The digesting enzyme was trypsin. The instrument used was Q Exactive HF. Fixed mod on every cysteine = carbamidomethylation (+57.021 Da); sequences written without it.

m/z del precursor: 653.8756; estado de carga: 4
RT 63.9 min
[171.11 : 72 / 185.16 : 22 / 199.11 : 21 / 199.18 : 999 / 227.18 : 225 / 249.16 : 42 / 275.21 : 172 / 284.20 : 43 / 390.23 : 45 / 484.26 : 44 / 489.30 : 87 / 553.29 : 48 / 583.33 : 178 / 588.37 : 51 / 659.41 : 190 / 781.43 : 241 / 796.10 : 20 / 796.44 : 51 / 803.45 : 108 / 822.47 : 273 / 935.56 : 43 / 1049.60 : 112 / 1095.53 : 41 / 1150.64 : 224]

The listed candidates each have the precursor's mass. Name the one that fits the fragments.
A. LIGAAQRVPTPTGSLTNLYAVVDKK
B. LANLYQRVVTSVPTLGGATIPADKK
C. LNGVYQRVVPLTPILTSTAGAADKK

The answer is A. For the b and y ions, the match counts are 13 for A, 2 for B and 2 for C.

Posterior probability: 99%
Fragment matches: 171.11 = internal IG, 199.11 = internal PT, 199.18 = a2, 227.18 = b2, 275.21 = y2, 284.20 = b3, 390.23 = y3, 489.30 = y4, 588.37 = y5, 659.41 = y6, 796.10 = y23 3+, 796.44 = y23 3+ iso1, 803.45 = y15 2+, 822.47 = y7, 935.56 = y8, 1049.60 = y9, 1150.64 = y10